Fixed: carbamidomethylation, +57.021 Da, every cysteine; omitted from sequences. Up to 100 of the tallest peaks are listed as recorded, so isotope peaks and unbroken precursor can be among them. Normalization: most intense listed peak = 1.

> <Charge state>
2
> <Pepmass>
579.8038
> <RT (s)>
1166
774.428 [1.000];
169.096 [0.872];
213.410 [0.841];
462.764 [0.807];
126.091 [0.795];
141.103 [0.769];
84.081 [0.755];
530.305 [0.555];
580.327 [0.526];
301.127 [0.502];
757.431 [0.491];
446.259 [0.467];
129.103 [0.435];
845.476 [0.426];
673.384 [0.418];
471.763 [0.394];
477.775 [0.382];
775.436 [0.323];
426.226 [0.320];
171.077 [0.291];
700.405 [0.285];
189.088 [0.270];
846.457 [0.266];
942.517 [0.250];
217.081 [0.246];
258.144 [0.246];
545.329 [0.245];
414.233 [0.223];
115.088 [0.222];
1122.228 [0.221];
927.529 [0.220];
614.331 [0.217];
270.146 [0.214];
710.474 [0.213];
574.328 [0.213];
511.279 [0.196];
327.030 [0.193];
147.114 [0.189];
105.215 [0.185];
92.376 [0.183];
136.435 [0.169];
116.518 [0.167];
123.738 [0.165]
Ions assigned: 774.43 [y7], 462.76 [y9-H2O^2], 126.09 [immonium K(ac)-NH3], 84.08 [immonium K-NH3], 446.26 [y3], 129.10 [y1-H2O], 845.48 [y8], 673.38 [y6], 471.76 [y9^2], 775.44 [y7 13C], 189.09 [a2], 942.52 [y9], 217.08 [b2], 258.14 [y2-H2O], 545.33 [y4], 414.23 [y8-H2O^2], 270.15 [internal PAT], 147.11 [y1]
Ranked matches:
- TDPATGAVK(ac)EK, probability 99%
Modifications: acetylation on K9
Calculated mass: 1157.5928 Da
Bond coverage: 7 of 10
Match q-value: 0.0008
Source protein: Very long-chain specific acyl-CoA dehydrogenase, mitochondrial (ACADVL, P49748)
Position in protein: 268-278
Taxon: Homo sapiens
Specificity: one end was not made by the enzyme
Order taken from the database: T1-D2, G6-A7, K9-E10

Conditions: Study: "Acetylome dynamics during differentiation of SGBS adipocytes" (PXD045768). The sample is from Homo sapiens. Sample conditions: strain: SGBS; material: differentiating adipocytes (cells); treatment: adipogenic differentiation; extract: acetyl-lysine immunoaffinity enriched peptides. Enzyme: trypsin. The instrument used was Q Exactive HF.